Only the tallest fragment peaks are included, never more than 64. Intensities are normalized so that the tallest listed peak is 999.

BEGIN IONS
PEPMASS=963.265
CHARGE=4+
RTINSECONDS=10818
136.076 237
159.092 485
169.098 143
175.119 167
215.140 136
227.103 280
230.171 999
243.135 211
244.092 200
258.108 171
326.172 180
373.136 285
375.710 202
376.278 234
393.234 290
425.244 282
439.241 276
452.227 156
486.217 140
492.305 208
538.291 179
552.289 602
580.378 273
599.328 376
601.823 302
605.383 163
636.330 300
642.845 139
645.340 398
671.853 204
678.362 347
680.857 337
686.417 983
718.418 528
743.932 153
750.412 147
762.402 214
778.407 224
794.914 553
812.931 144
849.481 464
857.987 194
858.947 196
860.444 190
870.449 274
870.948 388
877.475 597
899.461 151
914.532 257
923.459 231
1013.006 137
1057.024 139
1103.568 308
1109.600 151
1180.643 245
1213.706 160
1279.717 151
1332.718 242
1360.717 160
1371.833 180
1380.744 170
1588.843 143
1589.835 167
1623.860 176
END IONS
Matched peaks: 376.28 y1 +K(tmt) | 718.42 y8^2+ | 778.41 b4 | 877.48 b5 +V | 439.24 b5^2+ | 1103.57 b7 +PE | 552.29 b7^2+ | 601.82 b8^2+ +V | 645.34 b9^2+ +S | 1360.72 b10 +A | 680.86 b10^2+ | 794.91 b12^2+ +LD | 858.95 b13^2+ +Q | 923.46 b14^2+ +E | 1371.83 y8-64 | 686.42 y8-64^2+ | 860.44 b5-17 | 636.33 b9-18^2+ | 671.85 b10-18^2+ | 750.41 a4 | 849.48 a5 | 1332.72 a10 | 326.17 internal-VPE | 373.14 internal-DQE | 425.24 internal-VPEV | 486.22 internal-LDQE | 136.08 Imm-Y | 230.17 tag ion
Best candidate: (tmt)-RDNYVPEVSALDQEIIEVDPDTK(tmt)EM(ox)LK(tmt) [90%]
Modifications: a TMT 6/10/11-plex tag on the N-terminus, a TMT 6/10/11-plex tag on K23, oxidation on M25 and a TMT 6/10/11-plex tag on K27
Elemental formula: C160[13C]12H280N37[15N]3O56S
Calculated monoisotopic mass: 3849.0326 Da
Backbone bonds with an ion: 11 of 26
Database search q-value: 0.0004
Source protein: Small ribosomal subunit protein eS17 (Rps17, P63276)
Position in protein: 81-107
Precursor neutral mass: 3849.031 Da
Order taken from the database: R1-Y4, P6-E7, L11-D12, I15-D19, P20-L26
Apparently also in the isolation window: (tmt)-YVLTGRYDSAPATDGSGTALGWTVAWK(tmt)NNYR [z=4] - 175.12 y1 | 452.23 y3 | 492.31 b2 | 1180.64 y7 | 1279.72 y8 | 1623.86 y11

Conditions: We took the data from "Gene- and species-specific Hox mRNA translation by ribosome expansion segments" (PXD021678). The sample was taken from Mus musculus. Sample conditions: strain: C3H/10T1/2; material: cell lysate; extract: 4xS1m aptamer RNA pulldown, RNase A eluate. Peptides were produced with trypsin as the protease. These are HCD spectra acquired on LTQ Orbitrap Elite.